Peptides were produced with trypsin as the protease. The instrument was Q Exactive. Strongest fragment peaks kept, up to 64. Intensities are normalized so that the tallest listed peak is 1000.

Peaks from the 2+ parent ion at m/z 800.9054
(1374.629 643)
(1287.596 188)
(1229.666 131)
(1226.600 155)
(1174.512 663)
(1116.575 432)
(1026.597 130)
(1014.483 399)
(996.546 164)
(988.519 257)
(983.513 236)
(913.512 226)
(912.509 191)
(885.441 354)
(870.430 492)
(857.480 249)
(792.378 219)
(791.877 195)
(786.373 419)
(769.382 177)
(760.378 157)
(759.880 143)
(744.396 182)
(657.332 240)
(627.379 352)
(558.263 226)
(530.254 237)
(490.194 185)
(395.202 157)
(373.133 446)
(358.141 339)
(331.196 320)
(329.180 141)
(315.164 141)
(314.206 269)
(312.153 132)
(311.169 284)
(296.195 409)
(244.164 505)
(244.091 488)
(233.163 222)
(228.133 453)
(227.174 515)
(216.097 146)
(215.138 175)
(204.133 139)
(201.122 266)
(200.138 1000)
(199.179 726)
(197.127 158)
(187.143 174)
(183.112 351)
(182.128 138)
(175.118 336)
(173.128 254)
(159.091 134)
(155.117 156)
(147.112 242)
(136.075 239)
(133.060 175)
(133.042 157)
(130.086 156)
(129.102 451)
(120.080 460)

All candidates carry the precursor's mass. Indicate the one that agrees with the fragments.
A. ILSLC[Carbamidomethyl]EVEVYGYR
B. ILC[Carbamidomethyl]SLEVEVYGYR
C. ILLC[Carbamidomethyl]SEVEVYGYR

ILSLC[Carbamidomethyl]EVEVYGYR, labeled A. In terms of matched b and y ions, the counts are 12 for A, 9 for B and 9 for C.

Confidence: 99%
Identified fragments:
  133.042 immonium C(cam)
  136.075 immonium Y
  175.118 y1
  199.179 a2
  227.174 b2
  296.195 b3-H2O
  314.206 b3
  395.202 y3
  490.194 internal SLC[Carbamidomethyl]E
  558.263 y4
  657.332 y5
  786.373 y6
  885.441 y7
  1014.483 y8
  1174.512 y9
  1287.596 y10
  1374.629 y11